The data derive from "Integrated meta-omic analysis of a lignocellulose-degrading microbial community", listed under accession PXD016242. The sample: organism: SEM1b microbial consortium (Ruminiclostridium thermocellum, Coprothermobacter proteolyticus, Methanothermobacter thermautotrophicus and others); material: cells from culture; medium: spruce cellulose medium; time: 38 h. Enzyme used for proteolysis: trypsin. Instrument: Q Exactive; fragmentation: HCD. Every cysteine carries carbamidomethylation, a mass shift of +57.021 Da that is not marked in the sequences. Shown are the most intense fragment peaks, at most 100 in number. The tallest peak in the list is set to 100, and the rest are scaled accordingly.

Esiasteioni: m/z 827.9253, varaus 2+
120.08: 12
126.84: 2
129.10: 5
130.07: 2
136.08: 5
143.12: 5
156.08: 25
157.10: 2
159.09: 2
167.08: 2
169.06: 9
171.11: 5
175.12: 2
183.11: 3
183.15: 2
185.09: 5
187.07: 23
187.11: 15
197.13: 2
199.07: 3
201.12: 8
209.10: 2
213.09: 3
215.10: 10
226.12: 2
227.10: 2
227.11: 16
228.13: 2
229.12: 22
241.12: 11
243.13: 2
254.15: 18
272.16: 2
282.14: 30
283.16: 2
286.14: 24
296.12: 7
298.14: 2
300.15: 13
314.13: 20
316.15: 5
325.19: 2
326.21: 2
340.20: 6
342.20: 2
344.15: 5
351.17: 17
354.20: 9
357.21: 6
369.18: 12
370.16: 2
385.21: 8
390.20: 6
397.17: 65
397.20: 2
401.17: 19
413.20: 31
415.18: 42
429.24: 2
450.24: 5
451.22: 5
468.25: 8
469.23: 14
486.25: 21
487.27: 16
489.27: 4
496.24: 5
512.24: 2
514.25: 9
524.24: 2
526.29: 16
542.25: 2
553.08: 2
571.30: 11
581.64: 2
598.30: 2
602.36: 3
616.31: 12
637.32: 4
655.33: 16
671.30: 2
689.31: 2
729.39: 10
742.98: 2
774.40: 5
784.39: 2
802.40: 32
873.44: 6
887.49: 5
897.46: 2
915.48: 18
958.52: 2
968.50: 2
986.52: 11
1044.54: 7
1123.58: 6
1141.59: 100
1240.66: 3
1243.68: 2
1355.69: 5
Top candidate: EGLDVPSEVIEFIAH
Estimated confidence: very high, 99%
Other contenders: none in contention
PTMs: none
Calculated mass: 1653.8250 Da
Matched intensity: 70%
Bond coverage: 11 of 14
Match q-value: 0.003
Source protein: Chromosomal replication initiator protein DnaA (dnaA, B5Y6N7)
Taxon: Coprothermobacter proteolyticus
Measured neutral mass: 1653.836 Da
Cleavage: one end was not made by the enzyme
Order taken from the database: E1-G2, S7-V9
Labelled peaks: 1141.59 (y10) | 397.17 (b4-H2O) | 415.18 (b4) | 413.20 (internal-VPSE) | 282.14 (b3-H2O) | 156.08 (y1) | 286.14 (internal-GLD) | 187.07 (b2) | 229.12 (internal-LD) | 486.25 (a5) | 314.13 (internal-PSE) | 526.29 (internal-PSEVI) | 655.33 (internal-PSEVIE) | 487.27 (y4) | 227.11 (y2) | 187.11 (internal-DV-CO) | 300.15 (b3) | 616.31 (y5) | 120.08 (imm. F) | 571.30 (y10 2+) | 215.10 (internal-DV) | 729.39 (y6) | 514.25 (b5) | 169.06 (b2-H2O) | 201.12 (internal-LD-CO) | 385.21 (internal-GLDV) | 296.12 (internal-PSE-H2O) | 1044.54 (y9) | 340.20 (y3) | 390.20 (internal-IEF) | 1123.58 (y10-H2O) | 171.11 (internal-GL) | 1355.69 (y12) | 496.24 (b5-H2O) | 185.09 (internal-PS) | 143.12 (internal-GL-CO) | 316.15 (internal-SEV) | 489.27 (internal-VIEF) | 1240.66 (y11) | 243.13 (internal-IE) | 157.10 (internal-PS-CO) | 272.16 (a3) | 298.14 (internal-SEV-H2O) | 209.10 (y2-H2O) | 598.30 (y5-H2O) | 342.20 (internal-EVI) | 197.13 (internal-VP) | 167.08 (internal-PS-H2O) | 429.24 (internal-SEVI)